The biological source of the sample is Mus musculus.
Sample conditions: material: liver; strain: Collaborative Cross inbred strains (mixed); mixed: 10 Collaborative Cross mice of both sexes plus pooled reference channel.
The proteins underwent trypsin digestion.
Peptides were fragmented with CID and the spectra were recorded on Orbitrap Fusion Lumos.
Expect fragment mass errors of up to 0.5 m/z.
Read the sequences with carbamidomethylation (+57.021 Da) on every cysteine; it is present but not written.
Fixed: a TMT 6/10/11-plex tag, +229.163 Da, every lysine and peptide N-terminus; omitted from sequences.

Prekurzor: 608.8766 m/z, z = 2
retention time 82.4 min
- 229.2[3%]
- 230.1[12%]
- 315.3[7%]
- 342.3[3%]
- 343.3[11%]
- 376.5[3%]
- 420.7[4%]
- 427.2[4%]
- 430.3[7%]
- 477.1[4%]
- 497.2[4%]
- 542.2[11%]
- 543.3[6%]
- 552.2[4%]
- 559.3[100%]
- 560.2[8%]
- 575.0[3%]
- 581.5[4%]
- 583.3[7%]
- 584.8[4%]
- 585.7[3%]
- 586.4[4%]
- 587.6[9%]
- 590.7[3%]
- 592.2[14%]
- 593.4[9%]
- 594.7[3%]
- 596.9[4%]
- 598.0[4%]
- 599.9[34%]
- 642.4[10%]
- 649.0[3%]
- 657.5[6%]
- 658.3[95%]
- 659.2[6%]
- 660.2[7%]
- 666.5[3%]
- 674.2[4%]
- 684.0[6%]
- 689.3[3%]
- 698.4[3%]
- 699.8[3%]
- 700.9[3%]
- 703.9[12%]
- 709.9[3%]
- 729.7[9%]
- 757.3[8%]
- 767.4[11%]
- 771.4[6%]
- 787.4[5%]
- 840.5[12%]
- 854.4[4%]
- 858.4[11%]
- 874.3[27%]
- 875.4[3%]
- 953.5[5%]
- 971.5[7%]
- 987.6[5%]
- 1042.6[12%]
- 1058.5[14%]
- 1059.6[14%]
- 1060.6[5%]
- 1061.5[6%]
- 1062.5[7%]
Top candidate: ISLDLSLAR - very strong
Modified residues: only the fixed ones; Calculated monoisotopic mass: 1215.7390 Da; Matched intensity: 59%; Bonds covered: 8 of 8; Measured neutral mass: 1215.739 Da; Order not shown by the fragments: none
Identified fragments:
- 229.2[3%] y2-NH3
- 230.1[12%] unassigned
- 315.3[7%] a1
- 342.3[3%] unassigned
- 343.3[11%] b1
- 376.5[3%] unassigned
- 420.7[4%] unassigned
- 427.2[4%] unassigned
- 430.3[7%] b2
- 477.1[4%] unassigned
- 497.2[4%] unassigned
- 542.2[11%] y5-NH3
- 543.3[6%] b3
- 552.2[4%] unassigned
- 559.3[100%] y5
- 560.2[8%] y5 M+1
- 575.0[3%] unassigned
- 581.5[4%] unassigned
- 583.3[7%] unassigned
- 584.8[4%] unassigned
- 585.7[3%] unassigned
- 586.4[4%] unassigned
- 587.6[9%] unassigned
- 590.7[3%] unassigned
- 592.2[14%] unassigned
- 593.4[9%] unassigned
- 594.7[3%] unassigned
- 596.9[4%] unassigned
- 598.0[4%] unassigned
- 599.9[34%] precursor-H2O 2+
- 642.4[10%] unassigned
- 649.0[3%] unassigned
- 657.5[6%] unassigned
- 658.3[95%] b4
- 659.2[6%] b4 M+1
- 660.2[7%] unassigned
- 666.5[3%] unassigned
- 674.2[4%] unassigned
- 684.0[6%] unassigned
- 689.3[3%] unassigned
- 698.4[3%] unassigned
- 699.8[3%] unassigned
- 700.9[3%] unassigned
- 703.9[12%] unassigned
- 709.9[3%] unassigned
- 729.7[9%] unassigned
- 757.3[8%] unassigned
- 767.4[11%] unassigned
- 771.4[6%] b5
- 787.4[5%] y7
- 840.5[12%] b6-H2O
- 854.4[4%] unassigned
- 858.4[11%] b6
- 874.3[27%] y8
- 875.4[3%] y8 M+1
- 953.5[5%] b7-H2O
- 971.5[7%] b7
- 987.6[5%] unassigned
- 1042.6[12%] b8
- 1058.5[14%] unassigned
- 1059.6[14%] unassigned
- 1060.6[5%] unassigned
- 1061.5[6%] unassigned
- 1062.5[7%] unassigned